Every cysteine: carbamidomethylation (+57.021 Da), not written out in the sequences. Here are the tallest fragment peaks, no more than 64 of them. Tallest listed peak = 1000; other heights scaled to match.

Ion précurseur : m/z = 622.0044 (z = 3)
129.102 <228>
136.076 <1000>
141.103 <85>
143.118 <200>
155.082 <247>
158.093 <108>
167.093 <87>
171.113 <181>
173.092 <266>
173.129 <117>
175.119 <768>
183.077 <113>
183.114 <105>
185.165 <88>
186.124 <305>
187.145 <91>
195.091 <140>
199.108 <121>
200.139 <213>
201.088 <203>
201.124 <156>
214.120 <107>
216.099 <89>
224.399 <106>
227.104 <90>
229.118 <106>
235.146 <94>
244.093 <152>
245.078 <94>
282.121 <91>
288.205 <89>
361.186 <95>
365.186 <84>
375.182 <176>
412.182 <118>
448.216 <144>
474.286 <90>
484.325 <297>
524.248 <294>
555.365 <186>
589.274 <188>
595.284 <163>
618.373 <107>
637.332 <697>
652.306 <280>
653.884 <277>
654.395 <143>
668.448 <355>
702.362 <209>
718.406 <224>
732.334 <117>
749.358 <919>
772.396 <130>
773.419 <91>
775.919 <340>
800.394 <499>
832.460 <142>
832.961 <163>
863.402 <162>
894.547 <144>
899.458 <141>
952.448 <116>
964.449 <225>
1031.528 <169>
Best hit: EALDEAARNPELAPLVR
Chance of being right: 99%
PTMs: none
Mass error: +3.4 ppm
Measured neutral mass: 1862.991 Da
Explained peaks: 175.119 y1+, 484.325 y4+, 555.365 y5+, 668.448 y6+, 894.547 y8+, 618.373 y11++, 653.884 y12++, 718.406 y13++, 775.919 y14++, 832.460 y15++, 201.088 b2+, 158.093 y1-NH3+, 183.077 b2-H2O+, 952.448 b9-H2O+, 173.092 a2+, 832.961 y15++ 13C
Probably mixed in: HGSLELYVTNPGFSGER, 3+, precursor 621.64. Ions: 282.121 b3+, 361.186 y3+, 448.216 y4+, 524.248 b5+, 595.284 y5+, 637.332 b6+, 652.306 y6+, 749.358 y7+, 800.394 b7+, 863.402 y8+, 899.458 b8+, 964.449 y9+

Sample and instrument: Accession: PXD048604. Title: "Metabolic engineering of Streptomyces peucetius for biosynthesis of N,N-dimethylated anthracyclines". The biological source of the sample is Streptomyces peucetius subsp. caesius. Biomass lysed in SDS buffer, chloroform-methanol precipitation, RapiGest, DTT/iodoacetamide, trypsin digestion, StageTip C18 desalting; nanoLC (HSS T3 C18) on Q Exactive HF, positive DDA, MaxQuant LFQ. For digestion, trypsin was used. Instrument: Q Exactive HF; fragmentation: HCD.